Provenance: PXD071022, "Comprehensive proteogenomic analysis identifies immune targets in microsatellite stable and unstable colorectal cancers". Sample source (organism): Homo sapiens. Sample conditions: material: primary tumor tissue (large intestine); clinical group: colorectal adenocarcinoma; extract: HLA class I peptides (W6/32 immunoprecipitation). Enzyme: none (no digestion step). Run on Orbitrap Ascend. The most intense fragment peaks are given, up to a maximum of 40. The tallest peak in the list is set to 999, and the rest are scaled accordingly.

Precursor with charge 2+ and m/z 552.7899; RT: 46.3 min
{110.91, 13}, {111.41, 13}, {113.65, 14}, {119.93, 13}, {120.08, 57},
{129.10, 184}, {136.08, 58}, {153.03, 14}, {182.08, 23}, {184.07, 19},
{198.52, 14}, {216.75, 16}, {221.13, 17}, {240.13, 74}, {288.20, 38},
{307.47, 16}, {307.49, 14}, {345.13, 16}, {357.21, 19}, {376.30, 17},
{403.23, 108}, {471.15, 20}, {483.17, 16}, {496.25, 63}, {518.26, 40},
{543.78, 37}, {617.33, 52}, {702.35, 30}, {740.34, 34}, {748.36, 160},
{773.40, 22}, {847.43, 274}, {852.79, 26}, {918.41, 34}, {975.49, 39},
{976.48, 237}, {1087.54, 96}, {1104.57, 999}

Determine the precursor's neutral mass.
1103.565 Da [(m/z − 1.00728) × 2].

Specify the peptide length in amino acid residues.
Residue count: 9.

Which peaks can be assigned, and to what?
[(288.20, "y2 +RL"), (403.23, "y3 +D"), (518.26, "y4 +D"), (617.33, "y5 +V"), (748.36, "y6 +M"), (847.43, "y7 +V"), (976.48, "y8 +E"), (357.21, "b3 +KEV"), (702.35, "b6 +MVD"), (240.13, "b2-H2O"), (543.78, "precursor-H2O 2+"), (1104.57, "precursor")]

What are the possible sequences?
KEVMVDDRL 0.99